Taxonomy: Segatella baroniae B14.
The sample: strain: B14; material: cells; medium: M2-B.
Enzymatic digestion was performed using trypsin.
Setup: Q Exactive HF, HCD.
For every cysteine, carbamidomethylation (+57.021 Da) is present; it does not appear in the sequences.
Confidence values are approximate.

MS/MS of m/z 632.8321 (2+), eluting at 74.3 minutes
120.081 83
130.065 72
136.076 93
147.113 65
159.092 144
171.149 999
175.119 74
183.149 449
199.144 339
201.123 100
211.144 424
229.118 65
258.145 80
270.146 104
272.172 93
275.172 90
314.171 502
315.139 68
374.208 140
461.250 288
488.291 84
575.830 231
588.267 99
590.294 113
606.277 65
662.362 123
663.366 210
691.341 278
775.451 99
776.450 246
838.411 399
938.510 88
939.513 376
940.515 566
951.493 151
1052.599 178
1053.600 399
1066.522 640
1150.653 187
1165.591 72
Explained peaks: 147.11 = y1, 275.17 = y2, 461.25 = y3, 590.29 = y4, 691.34 = y5, 838.41 = y6, 951.49 = y7, 1066.52 = y8, 1165.59 = y9, 199.14 = b2, 314.17 = b3, 258.15 = y2-NH3, 171.15 = a2, 201.12 = int. DL-CO, 229.12 = int. DL, 120.08 = imm F, 159.09 = imm W
Putative peptide: VVDLFTEWQK (99%)
Chemical formula: C60H89N13O17; Explained intensity: 50%; Bond coverage: 9 of 9; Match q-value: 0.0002; Protein match: OprO/OprP family protein (PBR_2217, D8DWY9); Species: Segatella baroniae; Order not fixed by the main ion series: none